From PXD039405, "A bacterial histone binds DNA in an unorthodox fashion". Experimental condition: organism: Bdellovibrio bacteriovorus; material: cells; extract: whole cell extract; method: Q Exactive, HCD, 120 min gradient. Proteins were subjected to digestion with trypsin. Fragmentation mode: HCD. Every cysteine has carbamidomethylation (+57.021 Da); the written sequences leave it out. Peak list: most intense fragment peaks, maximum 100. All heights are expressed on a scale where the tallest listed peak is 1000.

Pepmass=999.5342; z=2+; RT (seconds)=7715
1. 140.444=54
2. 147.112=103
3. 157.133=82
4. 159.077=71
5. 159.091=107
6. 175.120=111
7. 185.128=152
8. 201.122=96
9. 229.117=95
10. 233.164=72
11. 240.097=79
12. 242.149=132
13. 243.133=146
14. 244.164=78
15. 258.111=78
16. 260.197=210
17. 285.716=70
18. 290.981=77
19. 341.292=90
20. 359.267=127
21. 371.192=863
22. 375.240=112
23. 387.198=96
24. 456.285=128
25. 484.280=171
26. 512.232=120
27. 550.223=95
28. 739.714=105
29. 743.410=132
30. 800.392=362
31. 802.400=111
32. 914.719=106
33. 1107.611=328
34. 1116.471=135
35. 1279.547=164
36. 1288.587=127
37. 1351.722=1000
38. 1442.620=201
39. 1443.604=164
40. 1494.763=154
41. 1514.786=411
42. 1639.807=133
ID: LEQIYPFPATQVTEVLK plus a sodium ion in place of a proton (+21.982 Da), site not determined, 0.90
Protein: oxoglutarate dehydrogenase (succinyl-transferring) (B9G79_05650, A0A1Z3N6K0); Species: Bdellovibrio bacteriovorus; Measured neutral mass: 1997.054 Da
Peaks accounted for: 147.112: y1 | 201.122: int. VT | 240.097: int. EQ-H2O | 242.149: int. QI | 243.133: b2 | 258.111: int. EQ | 260.197: y2 | 359.267: y3 | 371.192: b3 | 456.285: a4 | 484.280: b4 | 1107.611: y10 | 1351.722: y12 | 1514.786: y13 | 1639.807: b14